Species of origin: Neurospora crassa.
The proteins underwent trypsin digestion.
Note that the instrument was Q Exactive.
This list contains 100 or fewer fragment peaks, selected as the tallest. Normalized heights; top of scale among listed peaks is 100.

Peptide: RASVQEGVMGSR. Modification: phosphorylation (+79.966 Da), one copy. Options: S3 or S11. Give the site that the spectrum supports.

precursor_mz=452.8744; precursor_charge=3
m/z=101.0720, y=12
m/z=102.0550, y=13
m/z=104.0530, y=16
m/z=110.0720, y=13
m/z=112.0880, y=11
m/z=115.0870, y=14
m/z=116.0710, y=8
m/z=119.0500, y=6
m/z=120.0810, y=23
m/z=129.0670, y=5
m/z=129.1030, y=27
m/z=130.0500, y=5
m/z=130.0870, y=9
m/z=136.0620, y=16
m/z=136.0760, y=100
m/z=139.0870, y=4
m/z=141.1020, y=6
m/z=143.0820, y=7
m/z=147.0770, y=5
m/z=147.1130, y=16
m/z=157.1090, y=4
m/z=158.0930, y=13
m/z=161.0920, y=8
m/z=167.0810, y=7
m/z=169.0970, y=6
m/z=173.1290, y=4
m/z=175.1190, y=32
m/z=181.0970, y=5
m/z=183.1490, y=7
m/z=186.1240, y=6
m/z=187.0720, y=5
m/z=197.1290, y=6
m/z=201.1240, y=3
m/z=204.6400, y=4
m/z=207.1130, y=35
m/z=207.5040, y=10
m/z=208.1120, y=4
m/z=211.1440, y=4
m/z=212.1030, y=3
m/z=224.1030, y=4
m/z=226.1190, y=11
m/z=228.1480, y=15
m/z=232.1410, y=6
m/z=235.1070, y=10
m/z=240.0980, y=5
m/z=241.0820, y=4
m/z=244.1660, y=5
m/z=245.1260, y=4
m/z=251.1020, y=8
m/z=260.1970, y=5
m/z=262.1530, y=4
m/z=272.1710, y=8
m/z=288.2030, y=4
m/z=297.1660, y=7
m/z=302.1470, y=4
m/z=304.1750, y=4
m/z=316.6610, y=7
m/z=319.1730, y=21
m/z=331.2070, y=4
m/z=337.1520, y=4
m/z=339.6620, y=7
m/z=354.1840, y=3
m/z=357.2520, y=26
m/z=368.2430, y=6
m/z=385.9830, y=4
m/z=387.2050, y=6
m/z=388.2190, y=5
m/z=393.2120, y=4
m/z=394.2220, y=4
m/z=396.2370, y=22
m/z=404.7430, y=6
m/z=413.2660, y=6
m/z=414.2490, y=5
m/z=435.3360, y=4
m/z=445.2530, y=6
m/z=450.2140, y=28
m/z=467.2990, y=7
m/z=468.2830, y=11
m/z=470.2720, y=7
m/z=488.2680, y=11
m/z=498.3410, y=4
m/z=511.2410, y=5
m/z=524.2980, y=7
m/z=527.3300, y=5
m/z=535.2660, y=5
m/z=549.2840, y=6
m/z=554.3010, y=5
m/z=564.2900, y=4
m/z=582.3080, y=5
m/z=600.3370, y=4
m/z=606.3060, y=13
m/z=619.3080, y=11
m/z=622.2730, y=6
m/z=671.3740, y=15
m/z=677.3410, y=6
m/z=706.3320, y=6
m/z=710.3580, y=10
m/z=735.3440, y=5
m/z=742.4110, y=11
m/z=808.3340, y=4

Localization to S3 is in line with y3 at 319.1730, y4 at 450.2140 and y6 at 606.3060; localization to S11 is not. Assigned site S3: RAS[+79.9663]VQEGVMGSR.

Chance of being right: 99%
Peaks accounted for: imm. Q (101.07), imm. E (102.06), imm. M (104.05), imm. R-NH3 (112.09), y1-H2O (157.11), y1-NH3 (158.09), y1 (175.12), b2 (228.15), y2-NH3 (245.13), y2 (262.15), b3-H3PO4 (297.17), y3-NH3 (302.15), y3 (319.17), b4-H3PO4 (396.24), y4 (450.21), b5-H3PO4 (524.30), y5 (549.28), y6 (606.31), b5 (622.27), b7-H3PO4 (710.36), y7 (735.34), b7 (808.33)